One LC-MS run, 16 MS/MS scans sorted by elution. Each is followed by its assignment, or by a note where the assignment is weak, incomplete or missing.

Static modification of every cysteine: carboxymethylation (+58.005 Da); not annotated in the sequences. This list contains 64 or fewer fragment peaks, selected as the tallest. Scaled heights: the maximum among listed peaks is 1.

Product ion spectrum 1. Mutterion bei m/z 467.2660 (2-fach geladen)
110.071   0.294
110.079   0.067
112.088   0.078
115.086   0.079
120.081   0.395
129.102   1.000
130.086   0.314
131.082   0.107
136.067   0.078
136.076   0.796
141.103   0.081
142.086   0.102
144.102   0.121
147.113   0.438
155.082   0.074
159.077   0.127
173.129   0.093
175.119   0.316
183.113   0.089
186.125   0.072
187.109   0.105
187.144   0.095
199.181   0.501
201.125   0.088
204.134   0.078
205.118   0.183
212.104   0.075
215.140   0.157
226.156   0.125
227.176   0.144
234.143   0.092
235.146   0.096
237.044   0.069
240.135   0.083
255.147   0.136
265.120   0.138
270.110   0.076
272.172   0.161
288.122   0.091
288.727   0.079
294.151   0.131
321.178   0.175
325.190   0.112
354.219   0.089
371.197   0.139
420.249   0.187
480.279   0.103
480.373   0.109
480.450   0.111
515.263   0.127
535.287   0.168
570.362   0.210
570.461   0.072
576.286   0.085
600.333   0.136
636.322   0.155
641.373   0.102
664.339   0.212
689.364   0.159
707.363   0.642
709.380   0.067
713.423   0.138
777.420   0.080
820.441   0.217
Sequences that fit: {"ILATDVSSK": "high, 99%"}
Modifications: none
Source protein: Centromere protein C (CENPC, Q03188)
Location: 120-128
Identified fragments: 129.10 (y1-H2O) | 130.09 (y1-NH3) | 147.11 (y1) | 199.18 (a2) | 227.18 (b2) | 234.14 (y2) | 270.11 (int. ATD-H2O) | 288.12 (int. ATD) | 321.18 (y3) | 420.25 (y4) | 636.32 (y6) | 707.36 (y7) | 820.44 (y8)

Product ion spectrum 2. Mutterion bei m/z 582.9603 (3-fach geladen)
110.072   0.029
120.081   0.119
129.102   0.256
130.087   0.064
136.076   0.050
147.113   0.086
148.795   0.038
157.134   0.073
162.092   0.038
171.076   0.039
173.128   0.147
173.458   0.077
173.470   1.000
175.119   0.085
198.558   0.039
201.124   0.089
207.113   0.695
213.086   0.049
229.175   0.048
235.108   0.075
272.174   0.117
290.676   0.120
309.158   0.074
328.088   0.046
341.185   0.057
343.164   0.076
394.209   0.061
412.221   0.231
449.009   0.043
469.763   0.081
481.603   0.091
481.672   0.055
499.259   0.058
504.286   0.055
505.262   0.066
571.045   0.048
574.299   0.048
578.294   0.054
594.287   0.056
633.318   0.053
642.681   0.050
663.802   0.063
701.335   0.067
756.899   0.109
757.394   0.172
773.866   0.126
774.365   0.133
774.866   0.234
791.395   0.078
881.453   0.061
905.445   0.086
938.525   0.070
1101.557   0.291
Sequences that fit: {"SFPDKAPVNGTEQTQK": "fairly high, 90%"}
Modifications: none
Source protein: Tight junction protein 1 (TJP1, Q07157)
Location: 1503-1518
Identified fragments: 120.08 (immonium F) | 129.10 (y1-H2O) | 130.09 (y1-NH3) | 147.11 (y1) | 207.11 (a2) | 235.11 (b2) | 341.19 (int. PDK) | 412.22 (int. PDKA) | 504.29 (y4) | 578.29 (y11-NH3^2) | 633.32 (y5) | 756.90 (y14^2) | 774.37 (y7-NH3) | 791.40 (y7) | 905.45 (y8) | 1101.56 (y10)

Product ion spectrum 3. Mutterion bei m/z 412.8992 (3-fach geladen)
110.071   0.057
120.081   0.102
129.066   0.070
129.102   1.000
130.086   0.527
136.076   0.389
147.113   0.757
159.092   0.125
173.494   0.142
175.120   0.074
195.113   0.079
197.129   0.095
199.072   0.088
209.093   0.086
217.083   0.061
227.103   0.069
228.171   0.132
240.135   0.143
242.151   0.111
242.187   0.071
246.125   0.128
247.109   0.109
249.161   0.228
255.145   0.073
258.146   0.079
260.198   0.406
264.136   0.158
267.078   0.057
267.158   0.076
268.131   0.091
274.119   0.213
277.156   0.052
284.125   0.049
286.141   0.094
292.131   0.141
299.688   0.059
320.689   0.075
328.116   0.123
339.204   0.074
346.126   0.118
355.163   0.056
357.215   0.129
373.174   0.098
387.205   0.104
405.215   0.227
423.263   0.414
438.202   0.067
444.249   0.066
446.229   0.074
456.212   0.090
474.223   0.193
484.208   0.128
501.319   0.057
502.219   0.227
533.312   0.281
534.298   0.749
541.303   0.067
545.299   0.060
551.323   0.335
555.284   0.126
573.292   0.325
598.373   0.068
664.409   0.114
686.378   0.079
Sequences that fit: {"VKESEIQYLK": "high, 99%"}
Modifications: none
Source protein: Myosin phosphatase Rho-interacting protein (MPRIP, Q6WCQ1)
Location: 908-917
Identified fragments: 129.10 (y1-H2O) | 130.09 (y1-NH3) | 136.08 (immonium Y) | 147.11 (y1) | 199.07 (int. ES-H2O) | 217.08 (int. ES) | 228.17 (b2) | 240.14 (int. KE-H2O) | 242.15 (int. IQ) | 242.19 (y2-H2O) | 249.16 (int. YL-CO) | 258.15 (int. KE) | 260.20 (y2) | 264.14 (int. QY-CO) | 277.16 (int. YL) | 292.13 (int. QY) | 328.12 (int. ESE-H2O) | 339.20 (b3-H2O) | 346.13 (int. ESE) | 357.22 (b3) | 405.22 (int. IQY) | 423.26 (y3) | 444.25 (b4) | 474.22 (int. KESE) | 533.31 (y4-H2O) | 534.30 (y4-NH3) | 545.30 (a5) | 551.32 (y4) | 555.28 (b5-H2O) | 573.29 (b5) | 664.41 (y5) | 686.38 (b6)

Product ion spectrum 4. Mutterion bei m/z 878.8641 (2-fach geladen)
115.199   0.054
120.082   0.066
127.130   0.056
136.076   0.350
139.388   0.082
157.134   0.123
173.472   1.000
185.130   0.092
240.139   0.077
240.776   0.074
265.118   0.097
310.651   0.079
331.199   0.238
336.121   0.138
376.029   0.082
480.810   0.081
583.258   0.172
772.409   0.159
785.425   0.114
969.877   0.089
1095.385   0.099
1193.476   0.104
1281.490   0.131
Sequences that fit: {"ALYESDENCEVDPSK": "low, 60%"}
Identified fragments: 136.08 (immonium Y) | 157.13 (a2) | 185.13 (b2) | 331.20 (y3) | 1193.48 (y10)

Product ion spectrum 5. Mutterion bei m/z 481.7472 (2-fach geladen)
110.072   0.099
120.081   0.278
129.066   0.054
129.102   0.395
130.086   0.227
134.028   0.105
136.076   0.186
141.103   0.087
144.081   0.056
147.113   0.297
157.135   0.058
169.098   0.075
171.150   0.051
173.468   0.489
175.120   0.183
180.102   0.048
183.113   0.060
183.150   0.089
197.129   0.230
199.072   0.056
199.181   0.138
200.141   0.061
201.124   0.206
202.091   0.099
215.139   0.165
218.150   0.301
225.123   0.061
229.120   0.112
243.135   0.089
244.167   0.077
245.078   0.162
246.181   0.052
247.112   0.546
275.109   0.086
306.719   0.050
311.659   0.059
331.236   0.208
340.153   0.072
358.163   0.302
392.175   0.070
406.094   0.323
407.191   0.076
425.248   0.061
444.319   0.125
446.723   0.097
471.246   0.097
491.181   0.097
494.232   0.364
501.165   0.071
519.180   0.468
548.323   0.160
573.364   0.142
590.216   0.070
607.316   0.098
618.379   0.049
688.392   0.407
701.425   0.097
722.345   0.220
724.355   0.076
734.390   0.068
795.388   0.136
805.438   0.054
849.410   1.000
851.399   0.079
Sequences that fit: {"ICDELIAK": "high, 99%"}
Modifications: only the fixed ones
Identified fragments: 129.10 (y1-H2O) | 130.09 (y1-NH3) | 147.11 (y1) | 200.14 (y2-H2O) | 201.12 (y2-NH3) | 218.15 (y2) | 247.11 (a2) | 275.11 (b2) | 331.24 (y3) | 340.15 (int. DEL-H2O) | 358.16 (int. DEL) | 406.09 (int. CDE) | 444.32 (y4) | 471.25 (int. DELI) | 491.18 (a4) | 501.17 (b4-H2O) | 519.18 (b4) | 573.36 (y5) | 688.39 (y6) | 849.41 (y7)

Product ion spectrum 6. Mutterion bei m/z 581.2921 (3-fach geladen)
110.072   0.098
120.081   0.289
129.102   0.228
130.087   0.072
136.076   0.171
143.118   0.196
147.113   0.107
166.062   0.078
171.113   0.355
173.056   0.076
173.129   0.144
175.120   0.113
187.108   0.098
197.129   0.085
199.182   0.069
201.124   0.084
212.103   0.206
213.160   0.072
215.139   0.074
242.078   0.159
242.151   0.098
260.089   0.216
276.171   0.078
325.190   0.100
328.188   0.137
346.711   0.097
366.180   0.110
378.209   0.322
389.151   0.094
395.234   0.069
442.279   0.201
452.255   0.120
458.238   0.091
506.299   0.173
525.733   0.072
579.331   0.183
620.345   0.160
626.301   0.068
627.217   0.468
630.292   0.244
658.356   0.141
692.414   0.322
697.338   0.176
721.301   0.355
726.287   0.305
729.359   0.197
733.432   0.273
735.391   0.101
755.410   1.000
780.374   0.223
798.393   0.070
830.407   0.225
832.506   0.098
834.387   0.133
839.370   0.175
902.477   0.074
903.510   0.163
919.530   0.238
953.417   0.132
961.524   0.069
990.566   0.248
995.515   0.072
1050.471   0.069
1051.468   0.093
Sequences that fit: {"KAHEILPNLVCCSAK": "high, 99%"}
Modifications: only the fixed ones
Source protein: T-complex protein 1 subunit theta (CCT8, P50990)
Location: 138-152
Identified fragments: 110.07 (immonium H) | 129.10 (y1-H2O) | 130.09 (y1-NH3) | 147.11 (y1) | 201.12 (y2-NH3) | 325.19 (int. LPN) | 346.71 (b6^2) | 395.23 (b7^2) | 452.26 (b8^2) | 525.73 (y9^2) | 579.33 (b5) | 627.22 (y5) | 692.41 (b6) | 726.29 (y6) | 798.39 (b14^2) | 839.37 (y7) | 903.51 (b8) | 953.42 (y8) | 1050.47 (y9)
Probably mixed in: DGSFPSEPGLR, charge 2, m/z 581.28; its peaks: 173.06 (b2) | 175.12 (y1) | 260.09 (b3) | 442.28 (y4) | 658.36 (y6) | 755.41 (y7) | 902.48 (y8)

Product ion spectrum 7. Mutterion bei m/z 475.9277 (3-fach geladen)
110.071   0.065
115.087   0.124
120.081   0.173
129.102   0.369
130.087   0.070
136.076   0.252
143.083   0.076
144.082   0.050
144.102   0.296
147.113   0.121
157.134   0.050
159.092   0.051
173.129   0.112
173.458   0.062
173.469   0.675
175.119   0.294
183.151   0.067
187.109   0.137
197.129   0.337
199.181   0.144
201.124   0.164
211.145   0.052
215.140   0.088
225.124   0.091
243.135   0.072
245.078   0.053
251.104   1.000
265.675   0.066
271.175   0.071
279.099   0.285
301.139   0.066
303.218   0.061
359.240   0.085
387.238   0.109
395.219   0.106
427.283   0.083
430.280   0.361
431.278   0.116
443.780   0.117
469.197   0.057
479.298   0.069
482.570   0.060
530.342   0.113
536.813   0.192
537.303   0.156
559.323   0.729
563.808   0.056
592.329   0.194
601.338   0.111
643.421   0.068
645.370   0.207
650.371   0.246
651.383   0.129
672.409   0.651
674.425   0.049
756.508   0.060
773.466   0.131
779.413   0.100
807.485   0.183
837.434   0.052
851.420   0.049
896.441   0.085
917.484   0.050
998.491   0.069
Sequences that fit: {"[Gln->pyro-Glu]-QLEDALKDVQKR": "high, 99%"}
Modifications: cyclisation to pyroglutamate on the N-terminus
Source protein: Uveal autoantigen with coiled-coil domains and ankyrin repeats (UACA, Q9BZF9)
Location: 494-505
Identified fragments: 175.12 (y1) | 197.13 (a2) | 225.12 (b2) | 265.68 (y4^2) | 303.22 (y2) | 387.24 (y6^2) | 431.28 (y3) | 443.78 (y7^2) | 469.20 (b4) | 479.30 (y8^2) | 530.34 (y4) | 536.81 (y9^2) | 592.33 (y10-H2O^2) | 601.34 (y10^2) | 645.37 (y5) | 773.47 (y6) | 896.44 (b8)

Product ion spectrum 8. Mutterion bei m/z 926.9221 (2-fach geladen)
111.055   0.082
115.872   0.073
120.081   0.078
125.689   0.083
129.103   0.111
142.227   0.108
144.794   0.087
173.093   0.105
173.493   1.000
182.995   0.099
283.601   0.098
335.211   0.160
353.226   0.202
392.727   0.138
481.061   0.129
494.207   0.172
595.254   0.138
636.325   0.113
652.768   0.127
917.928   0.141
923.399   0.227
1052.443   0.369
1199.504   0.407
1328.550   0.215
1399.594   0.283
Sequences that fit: {"[Gln->pyro-Glu]-QKLTAEFEEAQTSACR": "fairly high, 90%"}
Modifications: cyclisation to pyroglutamate on the N-terminus
Source protein: Ribosome-binding protein 1 (RRBP1, Q9P2E9)
Location: 1309-1324
Identified fragments: 120.08 (immonium F) | 173.09 (int. TA) | 335.21 (b3-H2O) | 353.23 (b3) | 494.21 (y4) | 595.25 (y5) | 917.93 (parent-H2O^2) | 923.40 (y8) | 1052.44 (y9) | 1199.50 (y10) | 1328.55 (y11) | 1399.59 (y12)

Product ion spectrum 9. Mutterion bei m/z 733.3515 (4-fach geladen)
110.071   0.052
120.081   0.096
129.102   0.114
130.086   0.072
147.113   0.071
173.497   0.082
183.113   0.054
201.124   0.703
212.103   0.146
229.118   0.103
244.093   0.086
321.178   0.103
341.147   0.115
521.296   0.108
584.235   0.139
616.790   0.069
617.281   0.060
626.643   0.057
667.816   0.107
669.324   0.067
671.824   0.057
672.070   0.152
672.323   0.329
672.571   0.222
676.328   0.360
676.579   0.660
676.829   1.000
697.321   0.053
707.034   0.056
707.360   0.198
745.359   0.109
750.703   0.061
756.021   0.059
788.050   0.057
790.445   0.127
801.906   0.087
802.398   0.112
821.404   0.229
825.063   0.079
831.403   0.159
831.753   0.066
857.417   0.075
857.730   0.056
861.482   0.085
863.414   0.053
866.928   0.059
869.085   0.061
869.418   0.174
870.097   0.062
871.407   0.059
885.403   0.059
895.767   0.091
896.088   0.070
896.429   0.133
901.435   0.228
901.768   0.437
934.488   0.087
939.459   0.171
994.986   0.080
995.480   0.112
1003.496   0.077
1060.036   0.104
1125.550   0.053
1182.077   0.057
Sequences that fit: {"DIPNENELQFQIKECHLNADTVSSK": "high, 99%"}
Modifications: only the fixed ones
Source protein: AP-2 complex subunit beta (AP2B1, P63010)
Location: 843-867
Identified fragments: 110.07 (immonium H) | 120.08 (immonium F) | 129.10 (y1-H2O) | 130.09 (y1-NH3) | 147.11 (y1) | 201.12 (a2) | 229.12 (b2) | 321.18 (y3) | 341.15 (int. PNE) | 521.30 (y5) | 584.24 (int. PNENE) | 616.79 (y11^2) | 626.64 (y16^3) | 669.32 (y17^3) | 676.33 (y23^4) | 676.58 (y23^4 iso1) | 676.83 (y23^4 iso2) | 697.32 (int. PNENEL) | 707.03 (y18^3) | 707.36 (y7) | 745.36 (y13^2) | 788.05 (y20^3) | 801.91 (y14^2) | 821.40 (y8) | 857.42 (y15-NH3^2) | 869.09 (y22^3) | 869.42 (y22^3 iso1) | 901.44 (y23^3) | 901.77 (y23^3 iso1) | 934.49 (y9) | 939.46 (y16^2) | 994.99 (y17-NH3^2) | 995.48 (y17-NH3^2 iso1) | 1003.50 (y17^2) | 1060.04 (y18^2)

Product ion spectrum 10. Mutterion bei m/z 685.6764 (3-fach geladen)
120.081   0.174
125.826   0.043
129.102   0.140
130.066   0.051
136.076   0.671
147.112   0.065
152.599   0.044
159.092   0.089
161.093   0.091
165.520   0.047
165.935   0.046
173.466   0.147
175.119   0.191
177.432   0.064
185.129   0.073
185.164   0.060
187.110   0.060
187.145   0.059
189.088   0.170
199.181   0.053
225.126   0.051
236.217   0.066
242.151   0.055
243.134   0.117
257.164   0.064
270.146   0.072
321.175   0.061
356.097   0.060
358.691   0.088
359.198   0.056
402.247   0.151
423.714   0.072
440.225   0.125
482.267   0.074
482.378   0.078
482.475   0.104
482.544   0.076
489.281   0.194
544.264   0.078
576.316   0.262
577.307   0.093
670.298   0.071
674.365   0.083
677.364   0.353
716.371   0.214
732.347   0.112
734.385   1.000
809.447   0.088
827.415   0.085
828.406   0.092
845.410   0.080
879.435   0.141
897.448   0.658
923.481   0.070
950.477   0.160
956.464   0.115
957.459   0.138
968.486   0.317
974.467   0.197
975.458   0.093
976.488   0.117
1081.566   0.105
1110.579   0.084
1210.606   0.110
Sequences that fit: {"TSVSGNWIEIAYGTSSGAVR": "high, 99%"}
Modifications: none
Source protein: BTB/POZ domain-containing protein KCTD3 (KCTD3, Q9Y597)
Location: 379-398
Identified fragments: 136.08 (immonium Y) | 159.09 (immonium W) | 161.09 (a2) | 175.12 (y1) | 185.13 (int. IA) | 187.11 (int. SV) | 189.09 (b2) | 225.13 (int. IE-H2O) | 243.13 (int. IE) | 257.16 (y2-NH3) | 270.15 (b3-H2O) | 358.69 (y8-H2O^2) | 402.25 (y4) | 440.23 (y9-H2O^2) | 489.28 (y5) | 576.32 (y6) | 677.36 (y7) | 716.37 (y8-H2O) | 732.35 (b7) | 734.39 (y8) | 827.42 (b8-H2O) | 828.41 (b8-NH3) | 845.41 (b8) | 879.44 (y9-H2O) | 897.45 (y9) | 950.48 (y10-H2O) | 956.46 (b9-H2O) | 957.46 (b9-H2O iso1) | 968.49 (y10) | 974.47 (b9) | 1081.57 (y11) | 1210.61 (y12)

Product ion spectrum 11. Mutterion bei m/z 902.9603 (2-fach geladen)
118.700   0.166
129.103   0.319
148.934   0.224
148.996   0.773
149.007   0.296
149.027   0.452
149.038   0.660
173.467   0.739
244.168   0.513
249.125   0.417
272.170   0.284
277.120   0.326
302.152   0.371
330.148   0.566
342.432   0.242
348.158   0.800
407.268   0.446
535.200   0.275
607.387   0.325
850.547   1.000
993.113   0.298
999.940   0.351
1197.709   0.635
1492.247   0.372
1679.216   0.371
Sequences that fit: {"EFAVCPSYPPIVTVPK": "fairly high, 90%"}
Modifications: only the fixed ones
Source protein: Myotubularin-related protein 9 (MTMR9, Q96QG7)
Location: 151-166
Identified fragments: 129.10 (y1-H2O) | 244.17 (y2) | 249.13 (a2) | 277.12 (b2) | 330.15 (b3-H2O) | 348.16 (b3) | 407.27 (int. PPIV) | 607.39 (int. PPIVTV) | 850.55 (y8) | 1197.71 (y11)

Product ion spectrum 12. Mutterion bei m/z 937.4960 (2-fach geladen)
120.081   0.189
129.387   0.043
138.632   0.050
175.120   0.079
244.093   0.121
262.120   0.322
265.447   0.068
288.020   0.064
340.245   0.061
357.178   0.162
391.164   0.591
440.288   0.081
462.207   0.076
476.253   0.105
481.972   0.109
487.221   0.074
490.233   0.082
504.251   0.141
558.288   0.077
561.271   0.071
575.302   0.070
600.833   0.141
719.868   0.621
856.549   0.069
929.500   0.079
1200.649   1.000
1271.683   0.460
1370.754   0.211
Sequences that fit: {"FNEIVAPGSVQCLAVLR": "fairly high, 90%"}
Modifications: only the fixed ones
Source protein: Serine/threonine-protein kinase MRCK beta (CDC42BPB, Q9Y5S2)
Location: 1367-1383
Identified fragments: 120.08 (immonium F) | 175.12 (y1) | 244.09 (int. NE) | 262.12 (b2) | 357.18 (int. NEI) | 391.16 (b3) | 476.25 (a4) | 487.22 (b4-NH3) | 504.25 (b4) | 600.83 (y11^2) | 1200.65 (y11) | 1271.68 (y12) | 1370.75 (y13)

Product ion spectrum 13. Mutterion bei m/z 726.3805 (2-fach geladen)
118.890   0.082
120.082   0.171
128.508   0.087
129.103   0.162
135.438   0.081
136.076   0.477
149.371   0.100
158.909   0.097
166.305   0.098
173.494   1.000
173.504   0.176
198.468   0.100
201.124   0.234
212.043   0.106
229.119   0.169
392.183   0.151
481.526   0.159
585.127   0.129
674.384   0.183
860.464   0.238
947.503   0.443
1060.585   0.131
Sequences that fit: {"DLYLSWGTVLER": "fairly high, 90%"}
Modifications: none
Source protein: Gem-associated protein 5 (GEMIN5, Q8TEQ6)
Location: 1024-1035
Identified fragments: 136.08 (immonium Y) | 201.12 (a2) | 229.12 (b2) | 392.18 (b3) | 674.38 (y6) | 860.46 (y7) | 947.50 (y8) | 1060.59 (y9)

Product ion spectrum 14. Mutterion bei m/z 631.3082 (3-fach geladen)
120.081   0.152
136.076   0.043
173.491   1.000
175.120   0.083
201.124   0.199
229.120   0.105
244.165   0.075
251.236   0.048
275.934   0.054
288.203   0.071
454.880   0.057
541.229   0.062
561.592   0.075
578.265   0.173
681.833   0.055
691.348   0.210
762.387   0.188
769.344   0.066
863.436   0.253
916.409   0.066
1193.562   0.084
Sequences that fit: {"IDPENAEFLTALCELR": "high, 99%"}
Modifications: only the fixed ones
Source protein: Interferon-induced protein with tetratricopeptide repeats 5 (IFIT5, Q13325)
Location: 464-479
Identified fragments: 120.08 (immonium F) | 175.12 (y1) | 201.12 (a2) | 229.12 (b2) | 288.20 (y2) | 541.23 (int. PENAE) | 578.27 (y4) | 691.35 (y5) | 762.39 (y6) | 769.34 (b7) | 863.44 (y7) | 916.41 (b8)

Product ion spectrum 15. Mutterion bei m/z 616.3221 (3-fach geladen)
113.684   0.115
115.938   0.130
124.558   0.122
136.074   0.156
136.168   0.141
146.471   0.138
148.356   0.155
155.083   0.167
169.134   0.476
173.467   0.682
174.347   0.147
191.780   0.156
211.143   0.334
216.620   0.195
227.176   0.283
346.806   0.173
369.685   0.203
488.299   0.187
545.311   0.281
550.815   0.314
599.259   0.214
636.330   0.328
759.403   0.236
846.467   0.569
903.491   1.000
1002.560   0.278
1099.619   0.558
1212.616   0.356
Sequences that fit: {"CTATSLIPVGPIQWFR": "fairly high, 90%"}
Modifications: only the fixed ones
Source protein: Tyrosine-protein phosphatase non-receptor type substrate 1 (SIRPA, P78324)
Location: 55-70
Identified fragments: 636.33 (y4) | 846.47 (y6) | 903.49 (y7) | 1002.56 (y8) | 1099.62 (y9)

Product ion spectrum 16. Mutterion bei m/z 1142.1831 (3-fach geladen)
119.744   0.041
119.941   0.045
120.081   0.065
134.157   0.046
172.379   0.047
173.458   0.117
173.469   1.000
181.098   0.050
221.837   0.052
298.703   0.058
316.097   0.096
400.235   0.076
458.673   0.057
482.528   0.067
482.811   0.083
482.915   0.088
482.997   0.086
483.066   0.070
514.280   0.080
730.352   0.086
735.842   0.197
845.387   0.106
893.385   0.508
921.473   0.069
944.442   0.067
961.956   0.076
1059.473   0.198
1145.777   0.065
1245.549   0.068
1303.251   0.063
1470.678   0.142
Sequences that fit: {"ILYLDSSEICFPTVPGCPGAWDVDSENPQR": "fairly high, 90%"}
Modifications: only the fixed ones
Source protein: Extended synaptotagmin-1 (ESYT1, Q9BSJ8)
Location: 595-624
Identified fragments: 120.08 (immonium F) | 316.10 (int. PGC) | 400.24 (y3) | 514.28 (y4) | 730.35 (y6) | 735.84 (y13^2) | 845.39 (y7) | 893.39 (y16^2) | 921.47 (b8) | 944.44 (y8) | 1059.47 (y9) | 1245.55 (y10) | 1470.68 (y13)

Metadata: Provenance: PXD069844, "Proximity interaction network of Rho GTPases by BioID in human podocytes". Species sampled: Homo sapiens. Proteolysis was carried out with trypsin. The spectra were recorded on Orbitrap Fusion.